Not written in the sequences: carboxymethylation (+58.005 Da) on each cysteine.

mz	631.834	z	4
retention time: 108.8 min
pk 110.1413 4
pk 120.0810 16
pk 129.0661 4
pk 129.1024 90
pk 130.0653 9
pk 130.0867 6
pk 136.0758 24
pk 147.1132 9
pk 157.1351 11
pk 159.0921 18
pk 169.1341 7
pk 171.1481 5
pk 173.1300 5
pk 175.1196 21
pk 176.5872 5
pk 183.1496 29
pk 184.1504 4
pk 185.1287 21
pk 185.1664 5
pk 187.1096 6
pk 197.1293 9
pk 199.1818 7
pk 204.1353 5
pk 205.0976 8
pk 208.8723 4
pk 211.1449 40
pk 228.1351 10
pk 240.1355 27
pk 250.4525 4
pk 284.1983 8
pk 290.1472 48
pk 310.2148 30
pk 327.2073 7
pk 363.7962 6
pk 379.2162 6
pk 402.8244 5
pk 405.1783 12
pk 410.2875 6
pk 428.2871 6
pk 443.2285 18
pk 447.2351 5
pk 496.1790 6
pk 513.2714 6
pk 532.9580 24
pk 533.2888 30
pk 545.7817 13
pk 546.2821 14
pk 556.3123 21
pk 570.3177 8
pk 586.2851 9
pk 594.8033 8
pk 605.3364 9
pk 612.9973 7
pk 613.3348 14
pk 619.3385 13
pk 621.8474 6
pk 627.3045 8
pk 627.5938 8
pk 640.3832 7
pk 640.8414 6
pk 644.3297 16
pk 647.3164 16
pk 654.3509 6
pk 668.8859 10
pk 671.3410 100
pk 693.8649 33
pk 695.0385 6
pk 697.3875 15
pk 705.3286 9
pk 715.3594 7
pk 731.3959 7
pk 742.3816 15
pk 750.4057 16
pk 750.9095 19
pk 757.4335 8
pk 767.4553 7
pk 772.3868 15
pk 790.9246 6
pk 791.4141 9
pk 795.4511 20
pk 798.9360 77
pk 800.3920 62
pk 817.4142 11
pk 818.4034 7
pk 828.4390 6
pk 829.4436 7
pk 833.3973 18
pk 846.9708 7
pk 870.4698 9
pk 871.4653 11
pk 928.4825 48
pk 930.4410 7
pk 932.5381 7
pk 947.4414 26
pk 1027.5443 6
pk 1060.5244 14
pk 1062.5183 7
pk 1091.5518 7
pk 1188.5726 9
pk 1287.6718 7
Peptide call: unassigned

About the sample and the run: The sample comes from Homo sapiens. BioID proximity labelling in immortalized human podocytes with BirA-tagged RhoA, Rac1 and Cdc42 baits. Baits cover wild-type, nucleotide-free and constitutively active forms to map interactors of each nucleotide state. Experimental condition: material: immortalized podocytes, streptavidin pulldown; treatment: BioID bait Rac1; genotype: wild type. Proteins were digested with trypsin. Mass spectrometer: Orbitrap Fusion.